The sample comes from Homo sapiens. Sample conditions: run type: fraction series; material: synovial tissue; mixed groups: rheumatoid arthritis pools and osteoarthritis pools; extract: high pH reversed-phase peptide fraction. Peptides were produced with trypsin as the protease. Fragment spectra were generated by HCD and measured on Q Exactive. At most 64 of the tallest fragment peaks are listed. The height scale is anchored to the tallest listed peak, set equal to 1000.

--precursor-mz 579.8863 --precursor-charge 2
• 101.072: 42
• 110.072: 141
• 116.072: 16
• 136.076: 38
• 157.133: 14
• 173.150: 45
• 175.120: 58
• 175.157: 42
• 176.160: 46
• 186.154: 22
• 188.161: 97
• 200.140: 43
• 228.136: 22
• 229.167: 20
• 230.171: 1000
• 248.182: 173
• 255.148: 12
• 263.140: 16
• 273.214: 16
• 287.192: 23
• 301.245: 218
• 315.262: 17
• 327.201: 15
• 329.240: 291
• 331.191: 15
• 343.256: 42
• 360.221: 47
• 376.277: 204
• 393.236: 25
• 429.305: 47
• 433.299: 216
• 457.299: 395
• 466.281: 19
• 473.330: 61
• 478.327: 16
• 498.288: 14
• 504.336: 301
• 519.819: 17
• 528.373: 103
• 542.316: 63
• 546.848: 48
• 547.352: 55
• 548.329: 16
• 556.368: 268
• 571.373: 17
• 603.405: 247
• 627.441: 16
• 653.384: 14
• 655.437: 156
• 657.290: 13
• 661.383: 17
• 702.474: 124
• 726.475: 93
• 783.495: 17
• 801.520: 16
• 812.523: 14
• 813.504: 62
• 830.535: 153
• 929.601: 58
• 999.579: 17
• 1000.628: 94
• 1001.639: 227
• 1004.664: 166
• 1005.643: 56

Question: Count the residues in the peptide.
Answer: 7 residues in total.

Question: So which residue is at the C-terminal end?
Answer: Lysine (K).

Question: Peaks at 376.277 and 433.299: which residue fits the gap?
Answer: A residue mass of 57.021, that of glycine (G), matches the observed gap of 57.022.

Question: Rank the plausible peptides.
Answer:
- (+229.16)-VQVVAGK(+229.16) - 99%

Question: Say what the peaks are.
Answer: 101.072 (Q immonium); 200.140 (internal QV-CO); 228.136 (internal QV); 230.171 (whole tag); 301.245 (a1); 329.240 (b1); 376.277 (y1); 429.305 (a2); 433.299 (y2); 457.299 (b2); 504.336 (y3); 528.373 (a3); 556.368 (b3); 571.373 (precursor-NH3++); 603.405 (y4); 627.441 (a4); 655.437 (b4); 702.474 (y5); 726.475 (b5); 783.495 (b6); 813.504 (y6-NH3); 830.535 (y6)

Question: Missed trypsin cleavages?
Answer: The peptide contains none.

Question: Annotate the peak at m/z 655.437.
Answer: m/z 655.437, ion b4, the first 4 residues (VQVV), charge 1+.

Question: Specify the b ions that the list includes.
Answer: b1, b2, b3, b4, b5 and b6.

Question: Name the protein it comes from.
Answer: Kininogen-1 (KNG1, P01042), residues 309 to 315.